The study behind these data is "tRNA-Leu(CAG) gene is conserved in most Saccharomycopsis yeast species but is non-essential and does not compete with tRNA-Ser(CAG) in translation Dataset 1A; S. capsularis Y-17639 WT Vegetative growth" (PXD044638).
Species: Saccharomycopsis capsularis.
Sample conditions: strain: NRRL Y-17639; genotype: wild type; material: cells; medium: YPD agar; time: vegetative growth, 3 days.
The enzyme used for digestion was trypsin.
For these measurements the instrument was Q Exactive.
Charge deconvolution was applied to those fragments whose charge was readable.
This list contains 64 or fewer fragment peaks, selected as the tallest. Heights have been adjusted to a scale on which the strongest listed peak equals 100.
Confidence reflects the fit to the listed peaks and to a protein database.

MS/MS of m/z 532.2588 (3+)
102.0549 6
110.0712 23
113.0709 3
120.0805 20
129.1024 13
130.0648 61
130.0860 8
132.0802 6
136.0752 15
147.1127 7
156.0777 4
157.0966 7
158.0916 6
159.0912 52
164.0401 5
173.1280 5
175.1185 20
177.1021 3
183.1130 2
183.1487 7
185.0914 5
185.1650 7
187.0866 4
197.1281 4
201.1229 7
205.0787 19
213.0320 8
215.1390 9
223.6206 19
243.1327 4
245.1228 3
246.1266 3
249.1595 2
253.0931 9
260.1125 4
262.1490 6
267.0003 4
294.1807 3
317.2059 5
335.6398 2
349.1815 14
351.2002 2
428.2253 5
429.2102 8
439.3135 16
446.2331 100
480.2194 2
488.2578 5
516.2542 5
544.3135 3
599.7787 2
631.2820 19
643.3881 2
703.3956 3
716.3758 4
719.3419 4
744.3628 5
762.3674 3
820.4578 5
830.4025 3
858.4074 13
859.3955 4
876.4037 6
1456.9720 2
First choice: EGPIHDINWSPSSR 0.99
Modified residues: none | Monoisotopic mass: 1593.7536 Da | Explained intensity: 54% | Backbone bonds with an ion: 7 of 13 | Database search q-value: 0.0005 | Protein match: Eukaryotic translation initiation factor 2A (DASC09_018660, A0AAV5QIN7) | Position in protein: 280-293
Fragment assignments:
a1 102.0549
Imm-H 110.0712
internal SP-CO 157.0966
y1-NH3 158.0916
Imm-W 159.0912
y1 175.1185
internal SP 185.0914
y4 2+ 223.6206
y2-NH3 245.1228
internal HD 253.0931
y2 262.1490
y3 349.1815
y4-H2O 428.2253
y4-NH3 429.2102
y4 446.2331
internal HDIN 480.2194
b5-H2O 516.2542
y10 2+ 599.7787
b6-H2O 631.2820
y6 719.3419
b7-H2O 744.3628
b7 762.3674
b8-H2O 858.4074
b8-NH3 859.3955
b8 876.4037